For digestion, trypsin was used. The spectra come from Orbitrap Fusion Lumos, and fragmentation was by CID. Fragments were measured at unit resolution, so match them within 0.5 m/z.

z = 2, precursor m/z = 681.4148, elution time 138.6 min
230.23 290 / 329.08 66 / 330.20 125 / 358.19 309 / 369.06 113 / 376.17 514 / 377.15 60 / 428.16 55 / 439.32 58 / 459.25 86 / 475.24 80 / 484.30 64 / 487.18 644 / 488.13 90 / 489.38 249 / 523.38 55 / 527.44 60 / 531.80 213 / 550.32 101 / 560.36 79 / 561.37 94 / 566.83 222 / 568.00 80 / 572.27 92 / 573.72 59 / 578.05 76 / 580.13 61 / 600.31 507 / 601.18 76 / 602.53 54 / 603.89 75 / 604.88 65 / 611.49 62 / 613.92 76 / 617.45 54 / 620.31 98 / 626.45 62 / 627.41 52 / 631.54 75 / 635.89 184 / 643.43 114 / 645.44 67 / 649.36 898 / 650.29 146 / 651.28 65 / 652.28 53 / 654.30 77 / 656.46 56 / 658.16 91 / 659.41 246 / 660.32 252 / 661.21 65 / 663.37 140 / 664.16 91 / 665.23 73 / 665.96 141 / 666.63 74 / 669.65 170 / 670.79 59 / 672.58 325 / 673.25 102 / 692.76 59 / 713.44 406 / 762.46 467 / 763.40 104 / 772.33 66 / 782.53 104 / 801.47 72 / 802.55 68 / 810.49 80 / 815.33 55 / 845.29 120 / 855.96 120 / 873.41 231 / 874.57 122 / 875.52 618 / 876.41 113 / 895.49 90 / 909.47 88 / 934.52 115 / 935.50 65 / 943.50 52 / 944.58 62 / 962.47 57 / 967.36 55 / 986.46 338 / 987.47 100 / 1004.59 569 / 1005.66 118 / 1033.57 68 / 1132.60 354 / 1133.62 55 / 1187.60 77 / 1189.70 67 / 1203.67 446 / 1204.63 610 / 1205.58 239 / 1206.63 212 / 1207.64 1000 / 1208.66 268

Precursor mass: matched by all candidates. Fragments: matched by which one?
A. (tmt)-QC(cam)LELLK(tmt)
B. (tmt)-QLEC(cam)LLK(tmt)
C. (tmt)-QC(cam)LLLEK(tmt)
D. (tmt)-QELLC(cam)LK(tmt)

(tmt)-QELLC(cam)LK(tmt) (D). Looking at matched b and y ions, we get 8 for A, 9 for B, 5 for C and 12 for D.

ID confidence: 0.99
Interpreted peaks:
  330.20 a1+
  358.19 b1+
  376.17 y1+
  377.15 y1+ isotope
  459.25 a2+
  487.18 b2+
  488.13 b2+ isotope
  489.38 y2+
  572.27 a3+
  600.31 b3+
  601.18 b3+ isotope
  649.36 y3+
  650.29 y3+ isotope
  672.58 precursor-H2O++
  713.44 b4+
  762.46 y4+
  763.40 y4+ isotope
  873.41 b5+
  874.57 b5+ isotope
  875.52 y5+
  876.41 y5+ isotope
  986.46 b6+
  987.47 b6+ isotope
  1004.59 y6+
  1005.66 y6+ isotope